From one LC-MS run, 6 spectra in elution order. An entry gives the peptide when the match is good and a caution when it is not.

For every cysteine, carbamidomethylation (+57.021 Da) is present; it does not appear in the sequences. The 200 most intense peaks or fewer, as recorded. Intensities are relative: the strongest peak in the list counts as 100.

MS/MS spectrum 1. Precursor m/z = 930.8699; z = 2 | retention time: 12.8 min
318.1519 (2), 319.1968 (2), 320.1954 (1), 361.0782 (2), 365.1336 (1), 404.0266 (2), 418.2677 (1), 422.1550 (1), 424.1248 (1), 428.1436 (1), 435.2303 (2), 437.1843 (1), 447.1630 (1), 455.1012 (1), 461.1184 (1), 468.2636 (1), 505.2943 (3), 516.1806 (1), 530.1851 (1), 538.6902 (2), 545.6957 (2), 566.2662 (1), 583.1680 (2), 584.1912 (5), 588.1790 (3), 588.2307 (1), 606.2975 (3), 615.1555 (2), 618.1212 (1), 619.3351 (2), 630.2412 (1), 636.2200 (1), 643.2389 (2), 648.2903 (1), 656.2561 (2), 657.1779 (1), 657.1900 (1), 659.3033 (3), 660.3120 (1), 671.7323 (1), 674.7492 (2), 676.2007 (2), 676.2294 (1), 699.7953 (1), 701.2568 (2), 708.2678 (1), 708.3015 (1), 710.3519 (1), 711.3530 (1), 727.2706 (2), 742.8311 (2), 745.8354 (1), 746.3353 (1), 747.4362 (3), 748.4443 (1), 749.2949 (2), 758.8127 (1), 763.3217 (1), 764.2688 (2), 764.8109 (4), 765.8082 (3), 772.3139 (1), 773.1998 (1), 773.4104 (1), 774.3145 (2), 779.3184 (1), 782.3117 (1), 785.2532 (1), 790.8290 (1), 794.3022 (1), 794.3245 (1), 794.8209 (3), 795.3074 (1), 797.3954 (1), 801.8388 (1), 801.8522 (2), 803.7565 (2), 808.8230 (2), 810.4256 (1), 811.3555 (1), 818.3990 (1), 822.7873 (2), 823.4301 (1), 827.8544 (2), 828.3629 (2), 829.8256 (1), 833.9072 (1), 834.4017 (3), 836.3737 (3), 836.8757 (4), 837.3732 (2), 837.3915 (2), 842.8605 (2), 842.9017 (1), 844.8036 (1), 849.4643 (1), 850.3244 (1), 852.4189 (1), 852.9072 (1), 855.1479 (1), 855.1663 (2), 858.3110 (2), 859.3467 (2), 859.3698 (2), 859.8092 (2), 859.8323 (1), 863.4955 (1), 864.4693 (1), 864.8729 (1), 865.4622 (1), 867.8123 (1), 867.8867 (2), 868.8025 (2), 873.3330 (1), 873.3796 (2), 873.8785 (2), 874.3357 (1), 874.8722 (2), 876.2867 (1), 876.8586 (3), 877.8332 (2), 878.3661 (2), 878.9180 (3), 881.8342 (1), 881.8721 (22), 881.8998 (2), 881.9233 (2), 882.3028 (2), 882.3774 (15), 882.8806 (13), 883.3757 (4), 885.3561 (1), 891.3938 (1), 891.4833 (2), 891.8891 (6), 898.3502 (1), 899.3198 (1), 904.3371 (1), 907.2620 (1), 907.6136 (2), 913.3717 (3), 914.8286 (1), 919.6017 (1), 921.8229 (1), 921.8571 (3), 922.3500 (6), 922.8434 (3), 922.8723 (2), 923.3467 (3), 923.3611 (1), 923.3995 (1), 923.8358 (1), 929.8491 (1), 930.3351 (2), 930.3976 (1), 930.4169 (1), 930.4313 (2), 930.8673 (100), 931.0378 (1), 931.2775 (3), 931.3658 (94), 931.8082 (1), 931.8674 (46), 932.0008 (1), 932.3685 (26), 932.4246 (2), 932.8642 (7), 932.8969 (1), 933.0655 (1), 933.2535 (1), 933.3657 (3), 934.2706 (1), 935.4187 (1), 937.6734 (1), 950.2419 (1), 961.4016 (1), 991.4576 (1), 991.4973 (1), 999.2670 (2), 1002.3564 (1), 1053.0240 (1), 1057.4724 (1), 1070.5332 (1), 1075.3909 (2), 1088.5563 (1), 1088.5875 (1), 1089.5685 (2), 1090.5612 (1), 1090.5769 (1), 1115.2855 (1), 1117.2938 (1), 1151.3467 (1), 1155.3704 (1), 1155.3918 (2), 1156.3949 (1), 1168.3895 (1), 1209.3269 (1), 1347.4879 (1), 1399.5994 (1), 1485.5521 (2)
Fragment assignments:
mz,ion
319.20,y(3)+
418.27,y(4)+
428.14,b(5)-H2O+
505.29,y(5)+
588.18,b(6)-H2O+
619.34,y(6)+
659.30,y(12)-H3PO4++
699.80,y(12)-NH3++
708.30,y(12)++
747.44,y(7)+
748.44,y(7)+ 13C
794.32,y(14)++
808.82,b(16)-H3PO4++
850.32,y(15)-NH3++
881.87,precursor-H3PO4++
921.86,precursor-H2O++
922.35,precursor-NH3++
922.84,precursor-NH3++ 13C
923.35,precursor-NH3++ 13C2
930.87,precursor++
931.37,precursor++ 13C
931.87,precursor++ 13C2
932.37,precursor++ 13C3
991.50,y(9)+
999.27,b(9)+
1070.53,y(10)-H2O+
1088.56,y(10)+
Candidate: GSEGDCS[+79.9663]PEDKNSVTAK, probability 90%
Share of listed intensity explained: 53%; Taxon: Homo sapiens; Observed mass: 1859.725 Da

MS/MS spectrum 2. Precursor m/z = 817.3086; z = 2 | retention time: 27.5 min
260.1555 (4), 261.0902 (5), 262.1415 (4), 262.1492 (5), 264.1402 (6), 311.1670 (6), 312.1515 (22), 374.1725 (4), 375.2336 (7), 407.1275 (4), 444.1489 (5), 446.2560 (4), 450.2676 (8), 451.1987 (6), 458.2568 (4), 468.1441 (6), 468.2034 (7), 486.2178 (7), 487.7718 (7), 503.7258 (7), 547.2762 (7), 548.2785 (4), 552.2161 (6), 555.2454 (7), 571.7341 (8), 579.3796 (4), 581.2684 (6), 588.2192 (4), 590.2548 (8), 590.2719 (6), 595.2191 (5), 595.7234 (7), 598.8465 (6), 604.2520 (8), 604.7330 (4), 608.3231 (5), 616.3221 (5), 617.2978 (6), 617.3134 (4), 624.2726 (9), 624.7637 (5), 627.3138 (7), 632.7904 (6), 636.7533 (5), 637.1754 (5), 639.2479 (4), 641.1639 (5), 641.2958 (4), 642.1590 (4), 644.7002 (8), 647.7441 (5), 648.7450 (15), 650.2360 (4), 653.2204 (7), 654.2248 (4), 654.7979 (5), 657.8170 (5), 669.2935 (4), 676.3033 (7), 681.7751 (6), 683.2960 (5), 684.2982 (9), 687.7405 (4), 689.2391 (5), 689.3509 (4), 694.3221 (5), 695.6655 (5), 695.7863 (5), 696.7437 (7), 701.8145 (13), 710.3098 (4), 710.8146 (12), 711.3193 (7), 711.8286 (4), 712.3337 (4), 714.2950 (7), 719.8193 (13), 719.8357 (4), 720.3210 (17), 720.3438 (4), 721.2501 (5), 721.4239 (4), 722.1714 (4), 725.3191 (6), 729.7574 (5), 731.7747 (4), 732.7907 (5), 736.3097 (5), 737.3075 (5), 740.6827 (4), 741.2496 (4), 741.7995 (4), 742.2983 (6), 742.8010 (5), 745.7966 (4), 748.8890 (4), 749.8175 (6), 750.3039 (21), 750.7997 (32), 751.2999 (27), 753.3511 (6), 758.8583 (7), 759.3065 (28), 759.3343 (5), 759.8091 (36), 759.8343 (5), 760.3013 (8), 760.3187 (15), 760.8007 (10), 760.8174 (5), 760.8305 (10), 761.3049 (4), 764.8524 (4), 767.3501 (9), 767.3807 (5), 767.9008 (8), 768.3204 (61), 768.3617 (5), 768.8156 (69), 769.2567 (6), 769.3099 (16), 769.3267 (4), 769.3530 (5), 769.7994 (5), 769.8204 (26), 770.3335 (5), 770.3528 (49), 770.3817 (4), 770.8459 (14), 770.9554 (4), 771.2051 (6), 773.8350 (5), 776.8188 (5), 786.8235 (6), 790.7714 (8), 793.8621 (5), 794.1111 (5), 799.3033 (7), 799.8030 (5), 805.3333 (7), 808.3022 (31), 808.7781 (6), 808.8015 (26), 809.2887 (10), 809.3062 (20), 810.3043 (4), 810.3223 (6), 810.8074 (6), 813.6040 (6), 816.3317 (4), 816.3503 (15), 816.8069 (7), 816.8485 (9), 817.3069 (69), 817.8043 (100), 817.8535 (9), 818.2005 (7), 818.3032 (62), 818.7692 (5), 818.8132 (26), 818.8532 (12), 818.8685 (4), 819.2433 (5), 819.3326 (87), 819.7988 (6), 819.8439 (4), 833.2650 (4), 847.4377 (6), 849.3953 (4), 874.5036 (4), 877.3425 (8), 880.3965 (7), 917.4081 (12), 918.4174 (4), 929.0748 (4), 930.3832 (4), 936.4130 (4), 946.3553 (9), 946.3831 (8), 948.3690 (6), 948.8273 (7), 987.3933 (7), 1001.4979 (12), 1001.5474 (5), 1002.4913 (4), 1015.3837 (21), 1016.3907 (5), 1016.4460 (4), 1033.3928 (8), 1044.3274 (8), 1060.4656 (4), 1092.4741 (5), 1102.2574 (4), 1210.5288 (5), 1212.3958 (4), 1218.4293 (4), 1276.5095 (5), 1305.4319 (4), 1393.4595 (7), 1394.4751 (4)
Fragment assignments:
mz,ion
262.15,y(2)+
311.17,b(3)-H2O+
312.15,b(3)-NH3+
375.23,y(3)+
486.22,b(5)-NH3+
547.28,y(5)+
548.28,y(5)+ 13C
590.27,b(6)+
644.70,y(11)-NH3++
647.74,y(12)-H3PO4++
653.22,y(11)++
687.74,y(12)-H2O++
696.74,y(12)++
714.30,y(6)+
768.32,precursor-H3PO4++
768.82,precursor-H3PO4++ 13C
808.30,precursor-H2O++
808.78,precursor-NH3++
808.80,precursor-H2O++ 13C
809.31,precursor-H2O++ 13C2
817.31,precursor++
817.80,precursor++ 13C
818.30,precursor++ 13C2
877.34,y(7)+
946.36,y(8)-H3PO4+
1033.39,y(9)-H3PO4+
1044.33,y(8)+
1305.43,y(11)+
Candidate: QLSSSSS[+79.9663]YS[+79.9663]GDISR, probability 65%; else QLSSSSS[+79.9663]Y[+79.9663]SGDISR, probability 25%
Same sequence; the site is what is uncertain.
Taxon: Homo sapiens; Observed mass: 1632.603 Da

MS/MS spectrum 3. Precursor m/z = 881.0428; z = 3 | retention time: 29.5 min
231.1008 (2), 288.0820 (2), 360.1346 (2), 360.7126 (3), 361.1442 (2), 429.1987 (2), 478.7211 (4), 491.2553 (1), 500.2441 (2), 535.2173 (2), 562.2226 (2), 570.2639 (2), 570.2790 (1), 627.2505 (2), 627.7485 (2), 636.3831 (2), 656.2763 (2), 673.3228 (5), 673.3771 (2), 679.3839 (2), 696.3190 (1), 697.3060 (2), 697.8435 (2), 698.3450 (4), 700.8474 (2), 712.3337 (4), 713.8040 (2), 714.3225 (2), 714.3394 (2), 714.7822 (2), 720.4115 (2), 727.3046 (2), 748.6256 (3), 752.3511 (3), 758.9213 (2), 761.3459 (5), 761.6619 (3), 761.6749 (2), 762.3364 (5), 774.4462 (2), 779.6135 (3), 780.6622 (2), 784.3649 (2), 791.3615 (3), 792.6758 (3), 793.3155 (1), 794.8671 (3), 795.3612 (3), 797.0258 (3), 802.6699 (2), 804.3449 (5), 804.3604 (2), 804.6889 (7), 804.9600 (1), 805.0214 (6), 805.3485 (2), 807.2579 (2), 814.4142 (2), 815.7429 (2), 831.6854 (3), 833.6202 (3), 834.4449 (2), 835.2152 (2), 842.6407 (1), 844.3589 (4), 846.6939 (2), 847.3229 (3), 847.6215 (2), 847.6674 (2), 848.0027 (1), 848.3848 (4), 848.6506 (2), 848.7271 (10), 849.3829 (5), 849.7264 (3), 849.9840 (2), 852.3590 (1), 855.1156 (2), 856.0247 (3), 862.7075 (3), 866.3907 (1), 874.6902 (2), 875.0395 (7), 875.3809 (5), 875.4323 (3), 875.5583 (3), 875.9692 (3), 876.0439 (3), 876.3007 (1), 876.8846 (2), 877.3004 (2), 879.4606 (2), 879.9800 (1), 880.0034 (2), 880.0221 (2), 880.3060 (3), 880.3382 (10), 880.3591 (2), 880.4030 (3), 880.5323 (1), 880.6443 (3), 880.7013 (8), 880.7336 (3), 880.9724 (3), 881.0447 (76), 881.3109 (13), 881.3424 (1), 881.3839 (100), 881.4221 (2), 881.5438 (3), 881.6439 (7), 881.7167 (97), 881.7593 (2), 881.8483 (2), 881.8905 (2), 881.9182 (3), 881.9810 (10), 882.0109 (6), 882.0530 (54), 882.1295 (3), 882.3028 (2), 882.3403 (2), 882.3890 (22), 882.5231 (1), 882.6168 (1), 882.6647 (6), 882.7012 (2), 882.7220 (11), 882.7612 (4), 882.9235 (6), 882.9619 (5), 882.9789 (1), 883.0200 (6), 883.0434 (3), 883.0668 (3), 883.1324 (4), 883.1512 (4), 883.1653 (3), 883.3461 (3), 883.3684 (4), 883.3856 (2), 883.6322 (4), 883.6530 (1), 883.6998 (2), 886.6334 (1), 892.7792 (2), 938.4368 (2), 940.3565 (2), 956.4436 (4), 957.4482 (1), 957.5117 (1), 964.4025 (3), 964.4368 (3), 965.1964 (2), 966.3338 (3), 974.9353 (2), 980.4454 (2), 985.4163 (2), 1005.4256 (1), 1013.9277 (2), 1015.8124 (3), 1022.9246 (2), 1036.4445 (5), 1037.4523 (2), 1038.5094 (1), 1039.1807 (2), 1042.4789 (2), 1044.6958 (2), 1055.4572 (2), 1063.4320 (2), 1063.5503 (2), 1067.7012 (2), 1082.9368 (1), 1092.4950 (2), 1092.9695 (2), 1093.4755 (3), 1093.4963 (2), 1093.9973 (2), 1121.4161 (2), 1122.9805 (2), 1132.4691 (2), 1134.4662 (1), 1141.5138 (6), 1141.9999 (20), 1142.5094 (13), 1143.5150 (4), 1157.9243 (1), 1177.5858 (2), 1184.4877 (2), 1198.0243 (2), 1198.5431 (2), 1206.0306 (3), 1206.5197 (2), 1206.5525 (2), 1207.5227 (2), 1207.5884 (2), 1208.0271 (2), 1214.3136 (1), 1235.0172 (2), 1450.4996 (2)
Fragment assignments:
mz,ion
231.10,b(2)+
360.13,b(3)+
478.72,y(9)++
562.22,y(10)++
570.28,b(5)+
673.32,y(6)+
696.32,b(7)-H2O+
714.34,b(7)+
761.35,y(22)+++
761.67,y(22)+++ 13C
784.36,y(7)-H2O+
804.36,y(23)+++
848.38,precursor-H3PO4+++
848.73,precursor-H3PO4+++ 13C
875.04,precursor-H2O+++
875.38,precursor-H2O+++ 13C
938.44,y(9)-H2O+
956.44,y(9)+
957.45,y(9)+ 13C
964.40,y(18)++
964.44,b(20)-H3PO4++
1036.44,y(20)++
1092.97,y(21)++
1093.48,y(21)++ 13C
1141.51,y(22)++
1206.03,y(23)++
Candidate: TEEPLGSPHPSGTVES[+79.9663]PGEGPQDTR, probability 85%
Share of listed intensity explained: 10%; Taxon: Homo sapiens; Observed mass: 2640.107 Da

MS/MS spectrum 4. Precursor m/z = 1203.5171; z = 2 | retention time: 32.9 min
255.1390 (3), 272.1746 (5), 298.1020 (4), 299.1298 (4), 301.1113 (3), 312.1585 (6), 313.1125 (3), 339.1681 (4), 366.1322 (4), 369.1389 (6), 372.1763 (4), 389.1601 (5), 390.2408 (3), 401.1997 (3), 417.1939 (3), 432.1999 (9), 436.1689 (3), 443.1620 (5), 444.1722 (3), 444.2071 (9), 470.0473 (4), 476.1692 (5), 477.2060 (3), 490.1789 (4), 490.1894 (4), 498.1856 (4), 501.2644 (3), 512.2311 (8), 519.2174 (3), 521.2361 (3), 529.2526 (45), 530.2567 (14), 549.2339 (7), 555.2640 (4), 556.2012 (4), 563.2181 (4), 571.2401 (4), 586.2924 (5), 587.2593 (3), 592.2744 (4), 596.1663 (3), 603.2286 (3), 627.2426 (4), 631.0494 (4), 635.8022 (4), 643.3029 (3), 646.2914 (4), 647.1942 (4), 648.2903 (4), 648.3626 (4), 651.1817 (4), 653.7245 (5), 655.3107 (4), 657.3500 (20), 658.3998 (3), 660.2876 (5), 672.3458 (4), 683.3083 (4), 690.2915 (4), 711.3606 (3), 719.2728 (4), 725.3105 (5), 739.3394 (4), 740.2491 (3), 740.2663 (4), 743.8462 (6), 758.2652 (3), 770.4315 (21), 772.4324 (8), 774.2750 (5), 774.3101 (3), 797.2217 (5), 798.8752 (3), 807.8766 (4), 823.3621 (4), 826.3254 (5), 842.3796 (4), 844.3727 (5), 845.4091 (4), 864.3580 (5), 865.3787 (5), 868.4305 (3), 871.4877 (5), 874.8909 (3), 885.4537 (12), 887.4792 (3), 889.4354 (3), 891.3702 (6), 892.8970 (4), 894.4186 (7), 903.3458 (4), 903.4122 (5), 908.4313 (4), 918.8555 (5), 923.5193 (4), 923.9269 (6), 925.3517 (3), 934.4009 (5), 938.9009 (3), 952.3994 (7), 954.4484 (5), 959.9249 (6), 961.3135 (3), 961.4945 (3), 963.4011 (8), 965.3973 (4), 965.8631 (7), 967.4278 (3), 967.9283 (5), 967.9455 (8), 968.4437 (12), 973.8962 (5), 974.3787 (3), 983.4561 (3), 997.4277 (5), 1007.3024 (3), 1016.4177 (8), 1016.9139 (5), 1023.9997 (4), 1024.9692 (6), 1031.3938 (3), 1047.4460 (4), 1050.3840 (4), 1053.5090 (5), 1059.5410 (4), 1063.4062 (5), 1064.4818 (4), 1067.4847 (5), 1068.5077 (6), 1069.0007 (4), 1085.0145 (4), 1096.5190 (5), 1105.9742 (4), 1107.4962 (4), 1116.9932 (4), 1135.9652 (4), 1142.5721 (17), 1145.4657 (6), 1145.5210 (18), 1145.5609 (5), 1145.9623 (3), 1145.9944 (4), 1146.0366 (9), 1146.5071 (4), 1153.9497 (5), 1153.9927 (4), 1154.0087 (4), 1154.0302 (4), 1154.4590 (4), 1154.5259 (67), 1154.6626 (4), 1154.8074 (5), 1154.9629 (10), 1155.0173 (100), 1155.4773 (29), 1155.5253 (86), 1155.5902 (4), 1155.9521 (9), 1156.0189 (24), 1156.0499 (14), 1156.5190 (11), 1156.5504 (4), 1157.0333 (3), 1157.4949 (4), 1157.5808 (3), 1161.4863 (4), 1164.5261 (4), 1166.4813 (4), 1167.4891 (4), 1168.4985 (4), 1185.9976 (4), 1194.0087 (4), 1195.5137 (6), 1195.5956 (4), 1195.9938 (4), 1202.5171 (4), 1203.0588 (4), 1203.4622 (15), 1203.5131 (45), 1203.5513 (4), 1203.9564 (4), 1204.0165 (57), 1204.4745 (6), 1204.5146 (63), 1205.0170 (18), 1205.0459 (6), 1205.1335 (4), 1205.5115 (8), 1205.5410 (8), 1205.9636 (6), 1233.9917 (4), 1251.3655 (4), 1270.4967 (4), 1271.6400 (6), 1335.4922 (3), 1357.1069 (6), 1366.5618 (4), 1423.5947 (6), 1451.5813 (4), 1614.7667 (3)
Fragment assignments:
mz,ion
255.14,y(2)-NH3+
272.17,y(2)+
432.20,y(3)+
444.21,b(5)-H2O+
512.23,y(4)-NH3+
529.25,y(4)+
530.26,y(4)+ 13C
635.80,y(12)++
657.35,y(5)+
743.85,y(14)++
770.43,y(6)+
774.28,b(7)-H2O+
798.88,y(15)-H2O++
807.88,y(15)++
842.38,y(16)-H3PO4++
868.43,y(7)-NH3+
885.45,y(7)+
891.37,y(16)++
923.93,y(17)-H3PO4++
967.43,y(18)-H3PO4++
967.93,y(18)-H3PO4++ 13C
983.46,y(8)-NH3+
1016.42,y(18)++
1016.91,y(18)++ 13C
1053.51,y(9)-H2O+
1067.48,b(21)-H3PO4++
1107.50,y(20)-H2O++
1142.57,y(10)+
1154.53,precursor-H3PO4++
1166.48,b(12)-H3PO4+
1167.49,b(12)-H3PO4+ 13C
1168.50,b(12)-H3PO4+ 13C2
1195.60,y(11)-H2O+
1203.51,precursor++
1204.02,precursor++ 13C
1204.51,precursor++ 13C2
1205.02,precursor++ 13C3
1335.49,b(13)+
1423.59,b(15)-H3PO4+
1614.77,y(15)+
Candidate: SSSISYS[+79.9663]QESGAAADDIKPCPR, probability 65%; else SSSIS[+79.9663]YSQESGAAADDIKPCPR, probability 15%; else S[+79.9663]SSISYSQESGAAADDIKPCPR, probability 5%
Same sequence; the site is what is uncertain.
Taxon: Homo sapiens; Observed mass: 2405.020 Da

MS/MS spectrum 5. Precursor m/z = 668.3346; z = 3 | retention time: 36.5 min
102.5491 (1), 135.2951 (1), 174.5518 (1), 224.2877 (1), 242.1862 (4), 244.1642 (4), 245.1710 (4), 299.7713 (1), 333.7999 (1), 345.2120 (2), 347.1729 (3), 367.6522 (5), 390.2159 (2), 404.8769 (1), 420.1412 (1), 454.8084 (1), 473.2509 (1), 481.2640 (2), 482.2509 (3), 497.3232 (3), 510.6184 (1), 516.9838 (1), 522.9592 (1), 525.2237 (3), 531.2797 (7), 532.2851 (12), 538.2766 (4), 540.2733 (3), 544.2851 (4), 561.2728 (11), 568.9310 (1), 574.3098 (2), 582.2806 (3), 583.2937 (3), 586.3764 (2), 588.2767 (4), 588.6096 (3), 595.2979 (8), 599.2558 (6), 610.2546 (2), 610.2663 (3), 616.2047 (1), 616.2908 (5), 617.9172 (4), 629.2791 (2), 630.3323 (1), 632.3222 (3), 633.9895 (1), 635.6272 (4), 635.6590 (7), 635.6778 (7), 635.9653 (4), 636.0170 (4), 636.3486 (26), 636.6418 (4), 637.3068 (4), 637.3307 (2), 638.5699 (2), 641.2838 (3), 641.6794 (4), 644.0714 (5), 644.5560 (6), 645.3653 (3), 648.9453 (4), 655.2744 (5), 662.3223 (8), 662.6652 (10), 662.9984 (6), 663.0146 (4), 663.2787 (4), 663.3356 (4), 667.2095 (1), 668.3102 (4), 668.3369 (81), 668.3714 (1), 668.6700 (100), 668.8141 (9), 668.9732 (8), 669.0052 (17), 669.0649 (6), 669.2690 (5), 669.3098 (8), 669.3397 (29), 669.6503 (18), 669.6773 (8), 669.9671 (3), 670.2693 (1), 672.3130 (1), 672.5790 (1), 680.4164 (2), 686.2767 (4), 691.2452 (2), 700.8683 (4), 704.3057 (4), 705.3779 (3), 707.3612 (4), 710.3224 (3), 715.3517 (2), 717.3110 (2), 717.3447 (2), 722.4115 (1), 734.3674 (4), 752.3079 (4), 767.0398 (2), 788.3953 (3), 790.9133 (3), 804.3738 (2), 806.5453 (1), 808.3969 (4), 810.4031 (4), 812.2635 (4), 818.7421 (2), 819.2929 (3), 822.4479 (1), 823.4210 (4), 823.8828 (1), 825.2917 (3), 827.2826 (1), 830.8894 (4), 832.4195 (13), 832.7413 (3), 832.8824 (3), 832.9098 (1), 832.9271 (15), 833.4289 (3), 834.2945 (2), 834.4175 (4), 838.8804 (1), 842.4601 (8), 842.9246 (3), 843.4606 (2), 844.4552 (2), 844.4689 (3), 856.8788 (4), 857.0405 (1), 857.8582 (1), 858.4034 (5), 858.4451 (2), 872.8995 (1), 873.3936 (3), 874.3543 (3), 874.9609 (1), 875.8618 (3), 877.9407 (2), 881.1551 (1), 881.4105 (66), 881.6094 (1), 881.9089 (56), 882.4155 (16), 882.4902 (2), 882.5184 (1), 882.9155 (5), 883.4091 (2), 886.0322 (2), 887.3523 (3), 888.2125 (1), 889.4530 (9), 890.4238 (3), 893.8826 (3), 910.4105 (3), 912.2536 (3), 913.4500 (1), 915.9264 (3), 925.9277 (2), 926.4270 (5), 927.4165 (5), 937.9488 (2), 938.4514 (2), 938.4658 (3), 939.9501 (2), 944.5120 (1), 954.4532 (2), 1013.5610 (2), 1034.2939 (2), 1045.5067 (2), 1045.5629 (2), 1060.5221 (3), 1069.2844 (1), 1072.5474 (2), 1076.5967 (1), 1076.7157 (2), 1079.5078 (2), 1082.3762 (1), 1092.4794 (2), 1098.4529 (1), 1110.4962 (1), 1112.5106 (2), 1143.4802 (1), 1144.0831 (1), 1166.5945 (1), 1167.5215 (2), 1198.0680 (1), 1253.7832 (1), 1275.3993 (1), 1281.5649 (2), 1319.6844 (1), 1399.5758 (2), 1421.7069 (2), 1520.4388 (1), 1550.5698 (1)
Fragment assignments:
mz,ion
242.19,b(2)+
244.16,y(2)+
345.21,y(3)+
482.25,b(9)-NH3++
531.28,y(5)+
532.29,b(10)-H3PO4++
595.30,int. PVFHN
635.68,precursor-H3PO4+++
636.02,precursor-H3PO4+++ 13C
641.28,y(12)++
662.67,precursor-NH3+++
663.00,precursor-NH3+++ 13C
663.34,precursor-NH3+++ 13C2
668.34,precursor+++
668.67,precursor+++ 13C
669.01,precursor+++ 13C2
734.37,y(14)-H3PO4++
823.88,y(15)-H2O++
832.42,y(16)-H3PO4++
832.88,y(15)++
842.46,y(8)+
843.46,y(8)+ 13C
872.90,y(16)-NH3++
881.41,y(16)++
881.91,y(16)++ 13C
882.42,y(16)++ 13C2
882.92,y(16)++ 13C3
937.95,y(17)++
938.45,y(17)++ 13C
1092.48,y(10)-H2O+
1110.50,y(10)+
1167.52,y(11)+
1281.56,y(12)+
Candidate: KIPVFHNGST[+79.9663]PTLGETPK, probability 60%; else KIPVFHNGS[+79.9663]TPTLGETPK, probability 30%
Same sequence; the site is what is uncertain.
Taxon: Homo sapiens; Observed mass: 2001.982 Da

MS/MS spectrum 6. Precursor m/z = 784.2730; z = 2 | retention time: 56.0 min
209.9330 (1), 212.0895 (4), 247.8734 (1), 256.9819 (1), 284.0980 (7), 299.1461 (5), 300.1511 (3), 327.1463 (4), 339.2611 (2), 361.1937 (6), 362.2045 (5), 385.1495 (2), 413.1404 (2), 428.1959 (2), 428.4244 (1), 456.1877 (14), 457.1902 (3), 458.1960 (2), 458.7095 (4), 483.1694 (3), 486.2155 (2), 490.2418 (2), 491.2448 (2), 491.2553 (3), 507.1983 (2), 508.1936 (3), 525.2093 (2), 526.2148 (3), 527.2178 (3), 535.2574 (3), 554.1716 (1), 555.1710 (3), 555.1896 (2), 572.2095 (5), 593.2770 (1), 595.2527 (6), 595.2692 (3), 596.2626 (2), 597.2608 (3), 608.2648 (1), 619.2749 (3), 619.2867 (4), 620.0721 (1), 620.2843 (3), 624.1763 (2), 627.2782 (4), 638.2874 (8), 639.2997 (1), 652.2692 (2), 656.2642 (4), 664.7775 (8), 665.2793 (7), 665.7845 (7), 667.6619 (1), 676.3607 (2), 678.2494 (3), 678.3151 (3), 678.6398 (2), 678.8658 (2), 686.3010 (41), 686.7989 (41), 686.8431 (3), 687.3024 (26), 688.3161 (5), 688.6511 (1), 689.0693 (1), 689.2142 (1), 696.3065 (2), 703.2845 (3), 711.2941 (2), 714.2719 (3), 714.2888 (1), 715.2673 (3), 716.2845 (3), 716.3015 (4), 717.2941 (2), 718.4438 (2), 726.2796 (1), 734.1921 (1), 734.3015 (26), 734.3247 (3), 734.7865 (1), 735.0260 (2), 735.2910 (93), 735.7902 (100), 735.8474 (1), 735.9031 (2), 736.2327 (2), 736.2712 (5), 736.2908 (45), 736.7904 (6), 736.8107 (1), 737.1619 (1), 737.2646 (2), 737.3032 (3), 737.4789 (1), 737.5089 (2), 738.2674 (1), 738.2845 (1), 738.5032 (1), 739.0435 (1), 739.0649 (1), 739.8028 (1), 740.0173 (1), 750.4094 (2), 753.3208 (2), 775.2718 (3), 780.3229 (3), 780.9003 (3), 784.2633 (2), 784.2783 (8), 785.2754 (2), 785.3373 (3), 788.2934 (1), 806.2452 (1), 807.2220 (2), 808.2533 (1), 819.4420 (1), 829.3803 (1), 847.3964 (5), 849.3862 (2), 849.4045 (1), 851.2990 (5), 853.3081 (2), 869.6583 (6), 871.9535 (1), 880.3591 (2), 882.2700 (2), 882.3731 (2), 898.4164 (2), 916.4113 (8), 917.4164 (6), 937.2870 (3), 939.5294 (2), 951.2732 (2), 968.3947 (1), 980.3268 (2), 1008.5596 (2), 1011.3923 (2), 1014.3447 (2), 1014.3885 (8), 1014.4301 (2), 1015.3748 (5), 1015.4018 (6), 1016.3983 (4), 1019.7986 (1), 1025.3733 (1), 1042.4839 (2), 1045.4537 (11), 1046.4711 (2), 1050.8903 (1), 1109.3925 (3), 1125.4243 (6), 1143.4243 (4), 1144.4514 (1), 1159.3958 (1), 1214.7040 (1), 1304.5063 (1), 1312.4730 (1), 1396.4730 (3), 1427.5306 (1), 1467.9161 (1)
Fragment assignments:
mz,ion
327.15,b(3)-H3PO4+
361.19,y(2)+
456.19,b(4)-H3PO4+
457.19,b(4)-H3PO4+ 13C
458.71,y(7)-H3PO4++
490.24,y(3)+
554.17,b(4)+
572.21,y(8)++
619.29,y(4)+
620.28,y(4)+ 13C
656.26,y(9)-H2O++
716.30,y(5)-H2O+
734.30,y(5)+
735.29,precursor-H3PO4++
735.79,precursor-H3PO4++ 13C
736.27,b(6)-H3PO4+
775.27,precursor-H2O++
784.28,precursor++
829.38,y(6)-H2O+
847.40,y(6)+
851.30,b(7)-H3PO4+
916.41,y(7)-H3PO4+
917.42,y(7)-H3PO4+ 13C
980.33,b(8)-H3PO4+
1014.39,y(7)+
1045.45,y(8)-H3PO4+
1109.39,b(9)-H3PO4+
1125.42,y(8)-H2O+
1143.42,y(8)+
1312.47,y(9)-NH3+
Candidate: AS[+79.9663]WES[+79.9663]LDEEWR, probability 99%
Share of listed intensity explained: 45%; Taxon: Homo sapiens; Observed mass: 1566.531 Da

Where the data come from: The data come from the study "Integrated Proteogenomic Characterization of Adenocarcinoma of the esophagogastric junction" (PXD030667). organism=Homo sapiens. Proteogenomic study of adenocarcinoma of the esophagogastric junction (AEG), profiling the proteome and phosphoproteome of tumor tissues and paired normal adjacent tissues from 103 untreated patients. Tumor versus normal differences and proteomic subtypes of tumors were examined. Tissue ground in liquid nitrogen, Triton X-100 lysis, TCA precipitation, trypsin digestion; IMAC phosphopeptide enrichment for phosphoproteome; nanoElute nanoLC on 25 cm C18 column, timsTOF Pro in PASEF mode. The proteins underwent trypsin digestion.